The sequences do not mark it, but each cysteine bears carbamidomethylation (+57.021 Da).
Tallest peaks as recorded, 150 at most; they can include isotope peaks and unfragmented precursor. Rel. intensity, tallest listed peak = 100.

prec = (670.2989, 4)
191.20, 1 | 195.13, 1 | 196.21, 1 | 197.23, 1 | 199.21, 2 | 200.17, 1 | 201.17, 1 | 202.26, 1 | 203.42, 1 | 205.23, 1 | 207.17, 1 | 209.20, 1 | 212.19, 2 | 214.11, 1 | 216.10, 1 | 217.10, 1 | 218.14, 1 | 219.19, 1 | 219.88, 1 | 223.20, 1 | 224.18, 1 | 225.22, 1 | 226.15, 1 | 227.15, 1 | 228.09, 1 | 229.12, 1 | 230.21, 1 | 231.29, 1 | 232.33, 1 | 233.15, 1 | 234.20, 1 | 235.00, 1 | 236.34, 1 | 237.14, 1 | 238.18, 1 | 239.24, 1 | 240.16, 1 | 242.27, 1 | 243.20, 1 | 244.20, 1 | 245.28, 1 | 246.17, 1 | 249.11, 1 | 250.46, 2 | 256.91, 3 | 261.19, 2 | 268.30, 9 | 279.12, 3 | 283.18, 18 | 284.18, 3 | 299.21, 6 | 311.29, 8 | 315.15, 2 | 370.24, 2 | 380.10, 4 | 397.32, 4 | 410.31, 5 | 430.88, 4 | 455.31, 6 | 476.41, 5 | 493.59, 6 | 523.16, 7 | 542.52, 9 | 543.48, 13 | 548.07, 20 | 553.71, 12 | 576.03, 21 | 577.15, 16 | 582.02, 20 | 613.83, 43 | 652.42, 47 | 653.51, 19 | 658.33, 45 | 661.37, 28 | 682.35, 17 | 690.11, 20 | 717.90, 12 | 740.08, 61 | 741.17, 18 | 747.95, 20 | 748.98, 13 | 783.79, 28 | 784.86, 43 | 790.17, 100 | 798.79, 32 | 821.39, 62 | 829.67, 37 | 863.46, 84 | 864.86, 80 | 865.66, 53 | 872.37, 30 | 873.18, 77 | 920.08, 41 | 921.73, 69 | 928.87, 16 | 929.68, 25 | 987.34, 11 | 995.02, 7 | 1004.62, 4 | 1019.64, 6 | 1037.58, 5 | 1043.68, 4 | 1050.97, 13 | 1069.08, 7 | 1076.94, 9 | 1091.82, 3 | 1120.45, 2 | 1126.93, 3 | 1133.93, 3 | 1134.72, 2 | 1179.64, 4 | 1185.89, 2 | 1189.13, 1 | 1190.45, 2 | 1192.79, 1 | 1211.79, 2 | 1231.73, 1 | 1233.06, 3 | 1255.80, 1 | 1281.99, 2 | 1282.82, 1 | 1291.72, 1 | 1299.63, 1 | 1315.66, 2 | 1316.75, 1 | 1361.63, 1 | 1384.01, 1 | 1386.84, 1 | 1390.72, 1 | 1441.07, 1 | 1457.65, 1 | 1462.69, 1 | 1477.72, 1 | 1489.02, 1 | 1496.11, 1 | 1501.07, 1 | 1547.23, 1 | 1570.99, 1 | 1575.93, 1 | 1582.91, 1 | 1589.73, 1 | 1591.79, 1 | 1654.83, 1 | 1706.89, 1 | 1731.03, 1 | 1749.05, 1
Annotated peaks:
mz,ion
268.30,y2
283.18,a2
311.29,b2
455.31,y11^3
543.48,y9^2
548.07,y13^3
658.33,b10^2
682.35,y11^2
690.11,b5
740.08,y12^2 or b11^2
790.17,y19^3
821.39,y13^2
864.86,y14^2
921.73,y15^2
987.34,b16^2
995.02,y16^2
1037.58,b8
1076.94,y17^2
1133.93,y18^2
1315.66,b10
1316.75,b10 M+1
Hits:
  YFTDYM(ox)LSYDYDADK(+8)GWHDLK(+8), 0.99
Molecular formula: C111[13C]12H164N22[15N]4O39S
Theoretical neutral mass: 2677.1654 Da
Explained intensity: 38%
Bonds covered: 11 of 20
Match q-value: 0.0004
Protein's organism: Staphylococcus aureus
Measured neutral mass: 2677.166 Da

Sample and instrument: The sample was sourced from Staphylococcus aureus subsp. aureus str. Newman. Conditions of this sample: strain: Newman; material: cells; medium: chemically defined medium without methionine; treatment: methionine addition after methionine deprivation; dose: 10 mM methionine. Proteolytic enzyme: trypsin. Fragments were measured at unit resolution, so match them within 0.5 m/z.